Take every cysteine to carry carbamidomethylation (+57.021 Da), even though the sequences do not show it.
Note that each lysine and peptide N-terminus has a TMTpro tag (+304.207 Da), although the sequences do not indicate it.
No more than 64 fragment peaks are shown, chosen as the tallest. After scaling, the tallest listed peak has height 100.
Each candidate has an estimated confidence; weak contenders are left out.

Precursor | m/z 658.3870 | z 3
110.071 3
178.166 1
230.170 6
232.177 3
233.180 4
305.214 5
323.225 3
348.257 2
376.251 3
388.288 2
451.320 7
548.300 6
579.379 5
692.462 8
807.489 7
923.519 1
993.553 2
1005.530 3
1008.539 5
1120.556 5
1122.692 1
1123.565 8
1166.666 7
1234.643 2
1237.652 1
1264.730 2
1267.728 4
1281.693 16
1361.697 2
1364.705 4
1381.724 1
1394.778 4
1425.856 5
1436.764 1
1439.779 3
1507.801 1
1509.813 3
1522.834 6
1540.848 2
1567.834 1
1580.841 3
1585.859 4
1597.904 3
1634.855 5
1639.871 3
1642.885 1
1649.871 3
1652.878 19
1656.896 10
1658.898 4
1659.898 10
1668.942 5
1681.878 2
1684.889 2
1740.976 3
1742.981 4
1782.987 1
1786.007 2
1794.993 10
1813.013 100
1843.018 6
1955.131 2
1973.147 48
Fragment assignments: y1 +K 451.320, y2 +Q 579.379, y3 +I 692.462, y4 +D 807.489, y6 +AD 993.553, y7 +K 1425.856, y9 +GD 1597.904, b1 +A 376.251, b3 +GD 548.300, b6 +KAD 1166.666, b7 +D 1281.693, b8 +I 1394.778, b9 +Q 1522.834, a1 348.257, precursor 1973.147, intact tag 305.214
Best candidate: AGDKADDIQK
Estimated confidence: secure
Modified residues: only the fixed ones | Elemental formula: C67[13C]21H148N16[15N]6O27 | Theoretical neutral mass: 1972.1411 Da | Precursor mass error: -1.0 ppm | Share of listed intensity explained: 33% | Observed mass: 1972.139 Da | Peptide ends: one end was not made by the enzyme

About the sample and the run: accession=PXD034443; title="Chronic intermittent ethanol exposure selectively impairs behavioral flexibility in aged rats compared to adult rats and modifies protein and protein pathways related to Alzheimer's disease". The sample was sourced from Rattus norvegicus. Recorded for this sample: material: hippocampus; time: aged (70 weeks old at start); tmt mix: ethanol gavage and water gavage rats; fraction: 24. The proteins underwent trypsin digestion. Instrument for these spectra: Q Exactive HF.